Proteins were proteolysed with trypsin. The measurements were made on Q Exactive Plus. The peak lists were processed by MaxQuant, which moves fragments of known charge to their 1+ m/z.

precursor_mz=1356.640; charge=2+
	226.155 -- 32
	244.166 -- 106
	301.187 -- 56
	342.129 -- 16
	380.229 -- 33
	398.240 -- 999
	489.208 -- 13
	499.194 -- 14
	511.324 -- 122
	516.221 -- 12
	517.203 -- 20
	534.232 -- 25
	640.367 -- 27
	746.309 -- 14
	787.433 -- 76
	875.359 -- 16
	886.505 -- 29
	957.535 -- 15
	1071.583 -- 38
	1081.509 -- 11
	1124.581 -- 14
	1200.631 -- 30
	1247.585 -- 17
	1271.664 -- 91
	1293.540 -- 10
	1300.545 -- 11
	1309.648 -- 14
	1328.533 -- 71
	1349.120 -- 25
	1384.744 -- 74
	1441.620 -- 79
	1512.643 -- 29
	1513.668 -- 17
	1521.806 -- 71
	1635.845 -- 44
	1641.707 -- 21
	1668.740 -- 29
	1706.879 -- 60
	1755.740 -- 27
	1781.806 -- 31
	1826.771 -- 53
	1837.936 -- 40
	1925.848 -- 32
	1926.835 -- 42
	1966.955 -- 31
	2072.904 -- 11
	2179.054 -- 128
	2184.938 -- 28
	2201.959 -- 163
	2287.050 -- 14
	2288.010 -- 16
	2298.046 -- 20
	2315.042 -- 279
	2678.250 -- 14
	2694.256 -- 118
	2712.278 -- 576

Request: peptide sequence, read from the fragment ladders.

A precursor at m/z 1356.640 with charge 2+ means a neutral mass of 2711.265 Da.

y ions in order from the C-terminus, measured from water plus a proton (19.018):
y2 244.166: +225.148 = possibly K + P (order not shown)
y3 301.187: +57.021 = G
y4 398.240: +97.053 = P
y5 511.324: +113.084 = L/I
y6 640.367: +129.043 = E
y7 787.433: +147.066 = F
y8 886.505: +99.072 = V
y9 957.535: +71.030 = A
y10 1071.583: +114.048 = N
y11 1200.631: +129.048 = E
y12 1271.664: +71.033 = A
y13 1384.744: +113.080 = L/I
y14 1521.806: +137.062 = H
y15 1635.845: +114.039 = N
y16 1706.879: +71.034 = A
y17 1837.936: +131.057 = M
y ion 2179.054: +341.118 = an unassigned stretch
What remains between the final y ion and the whole peptide (MH+)? 533.22 = an unassigned stretch

b series read N-terminus first; origin at a proton (1.007):
b ion 534.232: +533.225 = an unassigned stretch
b ion 746.309: +212.077 = possibly D + P (order not shown)
b ion 875.359: +129.050 = E
b ion 1328.533: +453.174 = an unassigned stretch
b ion 1441.620: +113.087 = L/I
b ion 1512.643: +71.023 = A
b ion 1755.740: +243.097 = possibly D + Q, or E + N, or G + W (order not shown)
b ion 1826.771: +71.031 = A
b ion 1925.848: +99.077 = V
b ion 2072.904: +147.056 = F
b ion 2201.959: +129.055 = E
b ion 2315.042: +113.083 = L/I

That gives {533.225}{212.077}EMANHLAENAVFELPG{225.148}; these steps do not settle the rest. Read L as L or I.

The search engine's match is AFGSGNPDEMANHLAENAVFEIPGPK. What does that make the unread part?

- AFGSGN: calculated 533.223, observed 533.225
- PD: calculated 212.080, observed 212.077
- PK: calculated 225.148, observed 225.148
The whole peptide comes to 2711.265 Da, against 2711.265 measured.

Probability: 99%
Peak annotations:
244.166  y2
301.187  y3
398.240  y4
511.324  y5
640.367  y6
787.433  y7
886.505  y8
957.535  y9
1071.583  y10
1200.631  y11
1271.664  y12
1384.744  y13
1521.806  y14
1635.845  y15
1706.879  y16
1837.936  y17
1966.955  y18
2179.054  y20
1247.585  y24(2+)
534.232  b6
746.309  b8
875.359  b9
1328.533  b13
1441.620  b14
1512.643  b15
1641.707  b16
1755.740  b17
1826.771  b18
1925.848  b19
2072.904  b20
2201.959  b21
2315.042  b22
226.155  y2-H2O
380.229  y4-H2O
1081.509  y20-NH3(2+)
516.221  b6-H2O
517.203  b6-NH3
2184.938  b21-NH3
1300.545  a13
2287.050  a22
2712.278  precursor
342.129  PDE internal